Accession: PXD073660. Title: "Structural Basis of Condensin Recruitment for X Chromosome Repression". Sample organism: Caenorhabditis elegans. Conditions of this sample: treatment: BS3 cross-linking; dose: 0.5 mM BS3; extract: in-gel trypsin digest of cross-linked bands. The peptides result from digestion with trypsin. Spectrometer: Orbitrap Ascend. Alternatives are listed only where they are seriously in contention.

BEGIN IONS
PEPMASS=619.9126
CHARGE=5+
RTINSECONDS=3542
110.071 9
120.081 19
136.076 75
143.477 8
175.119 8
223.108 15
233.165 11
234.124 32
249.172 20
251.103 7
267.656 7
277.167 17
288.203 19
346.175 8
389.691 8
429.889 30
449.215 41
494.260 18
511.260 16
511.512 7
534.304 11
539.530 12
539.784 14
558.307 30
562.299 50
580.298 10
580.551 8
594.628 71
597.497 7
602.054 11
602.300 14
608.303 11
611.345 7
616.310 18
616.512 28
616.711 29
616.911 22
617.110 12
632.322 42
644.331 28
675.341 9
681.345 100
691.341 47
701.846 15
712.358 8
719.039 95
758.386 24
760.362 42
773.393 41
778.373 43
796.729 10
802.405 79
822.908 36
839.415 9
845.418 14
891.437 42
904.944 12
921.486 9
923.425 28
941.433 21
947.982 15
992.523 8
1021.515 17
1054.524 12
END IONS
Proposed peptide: (+26.02)-IHGDLESYIFLHELDGDKHRYNELR
Reliability: moderate, 75%
Other contenders: anything else [very weak, 25%]
Explained peaks: 110.071 -> imm(H) | 120.081 -> imm(F) | 136.076 -> imm(Y) | 175.119 -> y1 | 223.108 -> internal-SY-CO | 249.172 -> a2 | 251.103 -> internal-SY | 277.167 -> b2 | 288.203 -> y2 | 346.175 -> b6++ | 389.691 -> b7++ | 429.889 -> y10+++ | 449.215 -> b4 | 494.260 -> y7++ | 534.304 -> a5 | 558.307 -> y8++ | 562.299 -> b5 | 594.628 -> y14+++ | 616.310 -> parent-H2O^5 | 616.512 -> parent-NH3^5 | 616.711 -> parent-NH3^5 iso1 | 616.911 -> parent-NH3^5 iso2 | 617.110 -> parent-NH3^5 iso3 | 632.322 -> y15+++ | 644.331 -> y10++ | 681.345 -> y16+++ | 691.341 -> b6 | 701.846 -> y11++ | 719.039 -> y17+++ | 758.386 -> y12++ | 760.362 -> b7-H2O | 773.393 -> y18+++ | 778.373 -> b7 | 802.405 -> y19+++ | 822.908 -> y13++ | 845.418 -> y20+++ | 891.437 -> y14++ | 904.944 -> b15++ | 923.425 -> b8-H2O | 941.433 -> b8 | 947.982 -> y15++ | 1021.515 -> y16++ | 1054.524 -> b9